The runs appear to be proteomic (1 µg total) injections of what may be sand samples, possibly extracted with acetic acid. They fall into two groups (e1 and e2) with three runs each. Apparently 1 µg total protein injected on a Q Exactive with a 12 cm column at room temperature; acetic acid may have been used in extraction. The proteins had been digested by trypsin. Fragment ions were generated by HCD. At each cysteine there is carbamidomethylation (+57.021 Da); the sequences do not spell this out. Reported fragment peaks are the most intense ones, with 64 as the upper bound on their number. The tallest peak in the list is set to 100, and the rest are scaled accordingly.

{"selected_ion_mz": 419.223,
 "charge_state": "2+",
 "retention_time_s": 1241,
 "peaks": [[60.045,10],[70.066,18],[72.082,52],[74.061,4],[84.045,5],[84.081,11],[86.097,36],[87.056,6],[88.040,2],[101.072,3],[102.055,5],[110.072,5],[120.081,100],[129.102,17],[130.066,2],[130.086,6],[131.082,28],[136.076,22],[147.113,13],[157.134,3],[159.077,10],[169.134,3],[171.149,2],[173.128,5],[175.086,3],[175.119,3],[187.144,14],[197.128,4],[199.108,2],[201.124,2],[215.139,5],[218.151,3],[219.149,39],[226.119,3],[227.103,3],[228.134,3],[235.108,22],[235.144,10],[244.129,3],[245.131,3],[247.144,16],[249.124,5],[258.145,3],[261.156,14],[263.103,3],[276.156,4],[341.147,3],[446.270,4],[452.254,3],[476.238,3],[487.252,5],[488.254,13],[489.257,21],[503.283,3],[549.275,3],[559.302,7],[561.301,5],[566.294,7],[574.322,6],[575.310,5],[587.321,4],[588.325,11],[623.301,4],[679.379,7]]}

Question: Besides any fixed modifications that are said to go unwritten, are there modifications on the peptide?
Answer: No, none to report.

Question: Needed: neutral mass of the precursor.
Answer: The value is 836.431 Da, the product of (m/z − 1.00728) and 2.

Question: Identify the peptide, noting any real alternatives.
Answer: YVVDVDK (confidence 95%)

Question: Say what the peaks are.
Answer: y1 at 147.113, y4 at 476.238, y5 at 575.310, y1-18 at 129.102, y1-17 at 130.086, y2-18 at 244.129, b2-18 at 245.131, a2 at 235.144, V immonium at 72.082, K-17 immonium at 84.081, D immonium at 88.040, Y immonium at 136.076